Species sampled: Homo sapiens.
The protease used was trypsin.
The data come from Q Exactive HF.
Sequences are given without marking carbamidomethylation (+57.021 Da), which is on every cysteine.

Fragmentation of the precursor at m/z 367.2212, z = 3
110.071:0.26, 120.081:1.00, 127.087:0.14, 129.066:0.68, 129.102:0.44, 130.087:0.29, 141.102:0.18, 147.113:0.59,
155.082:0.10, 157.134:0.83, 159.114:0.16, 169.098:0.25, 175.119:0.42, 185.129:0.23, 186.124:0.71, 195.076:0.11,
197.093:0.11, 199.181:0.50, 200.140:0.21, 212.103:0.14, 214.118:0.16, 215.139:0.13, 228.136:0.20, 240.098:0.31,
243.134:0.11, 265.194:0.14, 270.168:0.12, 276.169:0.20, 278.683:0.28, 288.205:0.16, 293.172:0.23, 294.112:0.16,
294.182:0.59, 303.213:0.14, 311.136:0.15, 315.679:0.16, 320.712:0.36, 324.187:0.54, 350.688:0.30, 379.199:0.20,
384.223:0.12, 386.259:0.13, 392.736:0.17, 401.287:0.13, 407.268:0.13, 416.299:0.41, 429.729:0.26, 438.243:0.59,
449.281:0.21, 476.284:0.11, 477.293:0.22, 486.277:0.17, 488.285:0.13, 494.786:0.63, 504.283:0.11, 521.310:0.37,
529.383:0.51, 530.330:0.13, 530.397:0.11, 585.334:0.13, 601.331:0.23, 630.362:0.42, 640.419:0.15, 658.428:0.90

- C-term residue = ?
  Lysine, written K.

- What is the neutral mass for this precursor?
  1098.642 Da, the result of (m/z minus 1.00728) times 3.

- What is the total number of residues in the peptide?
  9 residues in total.

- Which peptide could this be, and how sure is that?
  EQAIELLRK, very high, 99%

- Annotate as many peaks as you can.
  y5 = 658.428; y1 = 147.113; y4 = 529.383; y1-H2O = 129.102; y3 = 416.299; y5-H2O++ = 320.712; b2-H2O = 240.098; y1-NH3 = 130.087; y8-NH3++ = 477.293; y3-NH3++ = 200.140; b3-H2O = 311.136; y5-H2O = 640.419; y4++ = 265.194; y2 = 303.213; y6++ = 386.259

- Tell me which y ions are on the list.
  y1, y2, y3, y4, y5 and y6.

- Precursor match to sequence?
  From the calculated m/z, 367.2205, an error of +1.9 ppm follows.

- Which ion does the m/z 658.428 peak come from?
  The ion y5 accounts for m/z 658.428: the last 5 residues (ELLRK), charge 1+.